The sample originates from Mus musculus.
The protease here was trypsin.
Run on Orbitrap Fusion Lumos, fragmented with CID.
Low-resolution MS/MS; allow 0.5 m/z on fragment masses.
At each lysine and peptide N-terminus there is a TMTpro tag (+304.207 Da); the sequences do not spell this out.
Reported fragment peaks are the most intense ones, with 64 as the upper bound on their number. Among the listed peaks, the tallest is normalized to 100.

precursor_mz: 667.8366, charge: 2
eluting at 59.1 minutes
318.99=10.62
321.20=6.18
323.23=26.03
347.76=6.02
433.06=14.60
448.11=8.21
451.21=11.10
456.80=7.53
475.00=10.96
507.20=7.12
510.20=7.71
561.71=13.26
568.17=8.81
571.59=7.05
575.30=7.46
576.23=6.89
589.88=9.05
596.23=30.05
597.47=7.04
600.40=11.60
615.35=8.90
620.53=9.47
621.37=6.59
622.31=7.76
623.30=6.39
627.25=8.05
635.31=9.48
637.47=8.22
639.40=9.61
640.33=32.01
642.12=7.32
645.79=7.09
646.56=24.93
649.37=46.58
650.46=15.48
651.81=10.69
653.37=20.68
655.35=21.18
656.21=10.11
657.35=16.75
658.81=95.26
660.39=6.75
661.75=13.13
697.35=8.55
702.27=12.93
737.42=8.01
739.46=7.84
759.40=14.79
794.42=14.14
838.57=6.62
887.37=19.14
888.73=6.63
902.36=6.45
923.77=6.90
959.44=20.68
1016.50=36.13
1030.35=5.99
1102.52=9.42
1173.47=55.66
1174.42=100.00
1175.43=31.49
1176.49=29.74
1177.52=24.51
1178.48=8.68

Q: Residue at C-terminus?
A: Residue: arginine (R).

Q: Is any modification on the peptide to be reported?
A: Nope.

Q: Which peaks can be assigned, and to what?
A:
318.99,y3+ +SGR
448.11,y4+ +E
902.36,y7+ +YYQ
959.44,y8+ +G
596.23,b3+ +AGY
759.40,b4+ +Y
887.37,b5+ +Q
1016.50,b6+ +E
658.81,precursor-H2O++

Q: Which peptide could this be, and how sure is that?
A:
  AGYYQESGR, very strong

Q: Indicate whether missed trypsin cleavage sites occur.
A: No.

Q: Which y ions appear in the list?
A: y3, y4, y7 and y8.